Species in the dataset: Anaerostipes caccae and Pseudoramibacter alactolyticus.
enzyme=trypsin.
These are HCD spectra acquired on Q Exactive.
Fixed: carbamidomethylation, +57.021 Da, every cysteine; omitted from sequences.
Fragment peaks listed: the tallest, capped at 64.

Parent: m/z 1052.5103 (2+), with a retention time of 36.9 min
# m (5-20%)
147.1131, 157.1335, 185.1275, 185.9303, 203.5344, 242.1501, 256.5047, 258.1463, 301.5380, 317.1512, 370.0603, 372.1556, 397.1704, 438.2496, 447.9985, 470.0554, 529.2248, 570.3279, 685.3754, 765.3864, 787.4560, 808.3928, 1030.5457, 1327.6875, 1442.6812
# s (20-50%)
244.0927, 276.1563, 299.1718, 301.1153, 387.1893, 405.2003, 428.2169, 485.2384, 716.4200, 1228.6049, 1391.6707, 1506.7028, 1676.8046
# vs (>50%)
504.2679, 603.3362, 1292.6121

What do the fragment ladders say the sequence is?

The precursor m/z of 1052.5103 at charge 2+ translates to a neutral mass of 2103.006 Da.

y ladder, starting at 19.018 for water plus a proton, read from the C-terminus:
y1 147.1131: +128.0953 = K
y2 276.1563: +129.0432 = E
y3 405.2003: +129.0440 = E
y4 504.2679: +99.0676 = V
y5 603.3362: +99.0683 = V
y6 716.4200: +113.0838 = L/I
y7 787.4560: +71.0360 = A
y9 1030.5457: +243.0897 = tentatively D + Q, or E + N, or G + W, order unknown
y11 1292.6121: +262.0664 = tentatively D + M(+15.99), or M + M, order unknown
y12 1391.6707: +99.0586 = V
y13 1506.7028: +115.0321 = D
y15 1676.8046: +170.1018 = tentatively A + V, or G + L/I, order unknown
Going from the last y ion to the whole peptide (MH+): 427.21 = residues left unassigned

Beginning at a proton (1.007), read the b ions from the N-terminus:
b2 185.1275: +184.1202 = tentatively A + L/I, order unknown
b3 299.1718: +114.0443 = N
b4 428.2169: +129.0451 = E
b5 485.2384: +57.0215 = G

Across the two ladders, b 485.2384 to the complement of y 1506.7028: 113.08 = L/I

These steps get as far as [184.1202]NEGLDV[262.0664][243.0897]ALVVEEK, leaving the gaps open. Mass does not tell L from I, so L stands for either.

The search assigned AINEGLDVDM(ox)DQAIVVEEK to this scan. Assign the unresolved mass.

184.1202: AI, 184.121 by calculation
262.0664: DM(ox), 262.062 by calculation
243.0897: DQ, 243.086 by calculation
Peptide mass: 2103.004 Da (calculated).

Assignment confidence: 99%
Fragment ions:
147.1131 y1
157.1335 a2
185.1275 b2
244.0927 int. NE
258.1463 y2-H2O
276.1563 y2
299.1718 b3
301.1153 int. NEG
387.1893 y3-H2O
405.2003 y3
428.2169 b4
485.2384 b5
504.2679 y4
603.3362 y5
716.4200 y6
787.4560 y7
1030.5457 y9
1228.6049 y11-CH4SO
1292.6121 y11
1391.6707 y12
1506.7028 y13
1676.8046 y15